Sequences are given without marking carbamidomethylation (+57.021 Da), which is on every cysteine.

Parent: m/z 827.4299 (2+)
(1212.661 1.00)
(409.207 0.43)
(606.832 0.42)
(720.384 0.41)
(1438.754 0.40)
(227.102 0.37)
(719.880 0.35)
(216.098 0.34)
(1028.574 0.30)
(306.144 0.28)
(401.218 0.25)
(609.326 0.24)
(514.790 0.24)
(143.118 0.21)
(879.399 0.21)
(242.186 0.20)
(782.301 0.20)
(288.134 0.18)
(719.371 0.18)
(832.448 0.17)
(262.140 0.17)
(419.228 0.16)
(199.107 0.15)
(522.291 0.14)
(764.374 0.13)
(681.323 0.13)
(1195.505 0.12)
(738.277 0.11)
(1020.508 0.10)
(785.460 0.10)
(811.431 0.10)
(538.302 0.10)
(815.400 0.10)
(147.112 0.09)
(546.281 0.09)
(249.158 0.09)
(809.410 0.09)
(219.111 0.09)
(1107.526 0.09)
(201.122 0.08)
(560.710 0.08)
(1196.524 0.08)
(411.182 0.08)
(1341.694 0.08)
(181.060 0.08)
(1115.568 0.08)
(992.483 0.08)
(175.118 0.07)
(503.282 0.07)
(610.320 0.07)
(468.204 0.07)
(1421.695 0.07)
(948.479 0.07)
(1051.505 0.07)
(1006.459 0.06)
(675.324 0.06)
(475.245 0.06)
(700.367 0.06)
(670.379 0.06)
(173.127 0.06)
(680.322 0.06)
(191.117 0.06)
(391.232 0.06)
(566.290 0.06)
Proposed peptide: SQPEPSPVLSQLSQ[Deamidated]R
Probability: 0.50
Lower-ranked matches: SQPEPSPVLSQ[Deamidated]LSQR, 0.50
Observed mass: 1652.845 Da
Assigned peaks (first sequence): 1212.66 [y11], 606.83 [y11^2+], 720.38 [y13^2+ M+1], 1438.75 [y13], 719.88 [y13^2+], 216.10 [b2], 1028.57 [y9], 514.79 [y9^2+], 719.37 [y6], 832.45 [y7], 1341.69 [y12], 175.12 [y1]

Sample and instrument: Species sampled: Homo sapiens. Sample conditions: strain: NB4; material: cells; medium: RPMI-1640; method: label-free nanoLC-MS/MS, Q Exactive, Top10 HCD. For digestion, trypsin was used. The fragmentation method was HCD.